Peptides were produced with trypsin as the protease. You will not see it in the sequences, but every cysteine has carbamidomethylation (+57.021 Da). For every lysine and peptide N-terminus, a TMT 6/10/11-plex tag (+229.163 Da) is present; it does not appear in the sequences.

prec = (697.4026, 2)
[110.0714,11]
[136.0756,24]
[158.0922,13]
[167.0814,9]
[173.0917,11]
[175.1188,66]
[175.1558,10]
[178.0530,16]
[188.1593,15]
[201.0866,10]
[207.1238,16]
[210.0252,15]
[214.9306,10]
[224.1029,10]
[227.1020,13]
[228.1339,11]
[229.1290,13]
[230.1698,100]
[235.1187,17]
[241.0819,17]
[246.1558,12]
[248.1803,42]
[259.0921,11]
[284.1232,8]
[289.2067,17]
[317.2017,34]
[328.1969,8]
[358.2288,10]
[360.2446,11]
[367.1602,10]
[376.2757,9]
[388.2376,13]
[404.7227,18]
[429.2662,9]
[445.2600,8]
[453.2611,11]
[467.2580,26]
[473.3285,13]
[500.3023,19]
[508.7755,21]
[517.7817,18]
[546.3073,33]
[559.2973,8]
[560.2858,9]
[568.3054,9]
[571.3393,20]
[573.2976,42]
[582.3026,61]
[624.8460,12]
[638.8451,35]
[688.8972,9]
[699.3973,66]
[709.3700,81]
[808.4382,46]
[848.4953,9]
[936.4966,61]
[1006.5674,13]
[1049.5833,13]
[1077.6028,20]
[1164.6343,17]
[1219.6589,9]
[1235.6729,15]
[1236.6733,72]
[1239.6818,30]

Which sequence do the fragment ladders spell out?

With a charge of 2+, the precursor at m/z 697.4026 amounts to 1392.791 Da as a neutral molecule.

The y-ion series, read from the C-terminus, with a start of 19.018 (water plus a proton):
y1 175.1188: +156.1010 = R
y2 246.1558: +71.0370 = A
y(n) 848.4953: +602.3395 = unidentified residues
y(n) 1006.5674: +158.0721 = a gap that may be A + S, or G + T (this step gives no order)
y(n) 1077.6028: +71.0354 = A
Last y ion to whole peptide (MH+): 316.20 = S with the terminal +229.16

b-ion ladder, read starting at the N-terminus, from a single proton (1.007):
b1 317.2017: +316.1944 = S with the terminal +229.16
b2 388.2376: +71.0359 = A
b3 445.2600: +57.0224 = G
b4 546.3073: +101.0473 = T
b5 709.3700: +163.0627 = Y
b6 808.4382: +99.0682 = V
b7 936.4966: +128.0584 = Q
b8 1049.5833: +113.0867 = L/I
MH+ - H2O - last b ion: 326.20 = unidentified residues

Given the precursor mass, the b ion at 1049.5833 and the y ion at 246.1558 break bonds that are 99.07 apart: V

SAGTYVQIVAR is the matched peptide, and its calculated mass is 1392.793 Da. The steps do not tell L from I, so the letters chosen there are not shown by the ladders.

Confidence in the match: 0.99
Ions assigned: 230.1698 [tag ion], 709.3700 [b5], 175.1188 [y1], 936.4966 [b7], 808.4382 [b6], 317.2017 [b1], 546.3073 [b4], 136.0756 [immonium Y], 1077.6028 [y10], 289.2067 [a1], 1049.5833 [b8], 229.1290 [y2-NH3], 1006.5674 [y9], 388.2376 [b2], 158.0922 [y1-NH3], 246.1558 [y2], 360.2446 [a2], 848.4953 [y7], 445.2600 [b3], 328.1969 [y3-NH3]